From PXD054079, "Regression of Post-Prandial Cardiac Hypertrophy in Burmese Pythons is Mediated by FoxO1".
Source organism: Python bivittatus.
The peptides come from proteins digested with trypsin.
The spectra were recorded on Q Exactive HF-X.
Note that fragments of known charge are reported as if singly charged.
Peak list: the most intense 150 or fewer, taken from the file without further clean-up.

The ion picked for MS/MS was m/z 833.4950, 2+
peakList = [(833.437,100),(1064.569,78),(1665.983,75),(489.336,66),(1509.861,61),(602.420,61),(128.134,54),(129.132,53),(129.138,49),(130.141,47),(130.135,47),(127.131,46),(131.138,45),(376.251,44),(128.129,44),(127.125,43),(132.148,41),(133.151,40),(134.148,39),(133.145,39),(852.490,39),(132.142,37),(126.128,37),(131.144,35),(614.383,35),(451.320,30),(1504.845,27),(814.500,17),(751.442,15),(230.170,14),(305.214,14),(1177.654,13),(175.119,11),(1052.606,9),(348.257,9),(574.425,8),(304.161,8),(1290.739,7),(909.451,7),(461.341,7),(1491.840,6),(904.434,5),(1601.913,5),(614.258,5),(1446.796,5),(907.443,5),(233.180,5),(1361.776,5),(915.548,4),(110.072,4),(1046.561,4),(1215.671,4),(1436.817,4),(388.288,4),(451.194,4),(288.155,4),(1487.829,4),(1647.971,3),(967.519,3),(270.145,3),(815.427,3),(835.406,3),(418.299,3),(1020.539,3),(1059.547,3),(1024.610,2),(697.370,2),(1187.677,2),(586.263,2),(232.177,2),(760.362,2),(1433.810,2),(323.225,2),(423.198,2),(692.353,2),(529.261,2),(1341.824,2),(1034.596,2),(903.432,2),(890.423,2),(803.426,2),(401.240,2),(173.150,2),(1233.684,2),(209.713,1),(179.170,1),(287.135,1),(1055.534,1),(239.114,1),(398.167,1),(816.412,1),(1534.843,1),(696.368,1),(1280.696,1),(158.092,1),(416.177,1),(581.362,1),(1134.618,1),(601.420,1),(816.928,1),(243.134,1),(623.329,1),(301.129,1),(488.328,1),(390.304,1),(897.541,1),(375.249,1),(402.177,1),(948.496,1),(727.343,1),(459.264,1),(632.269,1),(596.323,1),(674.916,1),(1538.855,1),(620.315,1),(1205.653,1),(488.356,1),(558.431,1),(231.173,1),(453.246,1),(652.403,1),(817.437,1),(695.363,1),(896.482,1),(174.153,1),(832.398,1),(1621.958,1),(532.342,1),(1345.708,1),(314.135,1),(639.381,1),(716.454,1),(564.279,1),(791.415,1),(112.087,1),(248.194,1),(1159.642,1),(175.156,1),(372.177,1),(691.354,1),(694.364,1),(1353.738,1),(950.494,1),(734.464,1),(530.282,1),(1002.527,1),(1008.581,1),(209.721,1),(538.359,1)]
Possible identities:
  [TMTpro]-AIIPDTHYK[TMTpro]: 99%
Modifications: a TMTpro tag on the N-terminus and a TMTpro tag on K9 | Formula: C65[13C]14H126N14[15N]4O20 | Theoretical neutral mass: 1664.9747 Da | Bond coverage: 8 of 8 | Protein match: Titin (TTN, A0A9F5I8Y1) | Measured neutral mass: 1664.975 Da | Stretches of unproven order: none
Annotated peaks: 451.320 = y1; 614.383 = y2; 751.442 = y3; 852.490 = y4; 967.519 = y5; 1064.569 = y6; 1177.654 = y7; 1290.739 = y8; 376.251 = b1; 489.336 = b2; 602.420 = b3; 814.500 = b5; 915.548 = b6; 1052.606 = b7; 1215.671 = b8; 950.494 = y5-NH3; 1046.561 = y6-H2O; 1159.642 = y7-H2O; 897.541 = b6-H2O; 1034.596 = b7-H2O; 348.257 = a1; 461.341 = a2; 574.425 = a3; 1024.610 = a7; 1187.677 = a8; 1665.983 = precursor; 239.114 = internal-TH; 301.129 = internal-HY; 314.135 = internal-PDT; 402.177 = internal-THY; 451.194 = internal-PDTH; 614.258 = internal-PDTHY; 110.072 = immonium H; 305.214 = whole tag; 126.128 = reporter ion; 127.125 = reporter ion; 127.131 = reporter ion; 128.129 = reporter ion; 128.134 = reporter ion; 129.132 = reporter ion; 129.138 = reporter ion; 130.135 = reporter ion; 130.141 = reporter ion; 131.138 = reporter ion; 131.144 = reporter ion; 132.142 = reporter ion; 132.148 = reporter ion; 133.145 = reporter ion; 133.151 = reporter ion; 134.148 = reporter ion